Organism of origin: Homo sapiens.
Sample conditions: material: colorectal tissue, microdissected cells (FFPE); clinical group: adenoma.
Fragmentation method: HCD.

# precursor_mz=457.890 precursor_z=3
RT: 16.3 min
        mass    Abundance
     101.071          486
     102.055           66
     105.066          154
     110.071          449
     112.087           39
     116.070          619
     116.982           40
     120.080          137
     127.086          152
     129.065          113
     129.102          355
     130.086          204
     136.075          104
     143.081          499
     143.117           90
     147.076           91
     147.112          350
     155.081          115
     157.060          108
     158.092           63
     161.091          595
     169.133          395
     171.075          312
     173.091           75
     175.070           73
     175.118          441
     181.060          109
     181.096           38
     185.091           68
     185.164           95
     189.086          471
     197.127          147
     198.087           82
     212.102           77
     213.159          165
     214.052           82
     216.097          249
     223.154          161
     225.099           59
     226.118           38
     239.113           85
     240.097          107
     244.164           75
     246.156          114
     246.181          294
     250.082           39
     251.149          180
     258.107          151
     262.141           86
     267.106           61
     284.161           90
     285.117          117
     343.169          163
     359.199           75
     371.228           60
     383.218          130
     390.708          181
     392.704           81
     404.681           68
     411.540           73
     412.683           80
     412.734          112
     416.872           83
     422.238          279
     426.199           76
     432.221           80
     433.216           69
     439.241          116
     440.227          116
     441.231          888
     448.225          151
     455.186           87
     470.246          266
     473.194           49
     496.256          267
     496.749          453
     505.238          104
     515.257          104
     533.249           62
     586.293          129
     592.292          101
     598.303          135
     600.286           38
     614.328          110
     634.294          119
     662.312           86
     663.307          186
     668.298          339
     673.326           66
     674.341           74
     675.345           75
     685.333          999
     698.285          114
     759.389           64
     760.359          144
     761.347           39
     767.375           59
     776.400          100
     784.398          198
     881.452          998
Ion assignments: y1 175.118; y2 246.156; y3 383.218; y4 470.246; y5 598.303; y6 685.333; y6^2 343.169; y7 784.398; y7^2 392.704; y8 881.452; y8^2 441.231; y11^2 592.292; b2 189.086; y1-NH3 158.092; y7-NH3 767.375; y8-H2O^2 432.221; y9-H2O^2 496.256; y9-NH3^2 496.749; y12-NH3^2 634.294; b2-H2O 171.075; b3-H2O 258.107; b5-H2O 473.194; a2 161.091; SS-CO internal 147.076; SS-H2O internal 157.060; PV-CO internal 169.133; SS internal 175.070; PV internal 197.127; SQ-H2O internal 198.087; SQ internal 216.097; QP internal 226.118; PVS internal 284.161; immonium Q 101.071; immonium H 110.071; immonium R-NH3 112.087
Match: STSSQPVSQSHAR
Probability correct: 99%
PTMs: none; Chemical formula: C54H90N20O22; Share of listed intensity explained: 53%; Bonds covered: 9 of 12; Protein match: Arf-GAP domain and FG repeat-containing protein 2 (AGFG2, O95081); Position in protein: 191-203; Observed mass: 1370.648 Da; Order not fixed by the main ion series: S1-T2, S3-Q5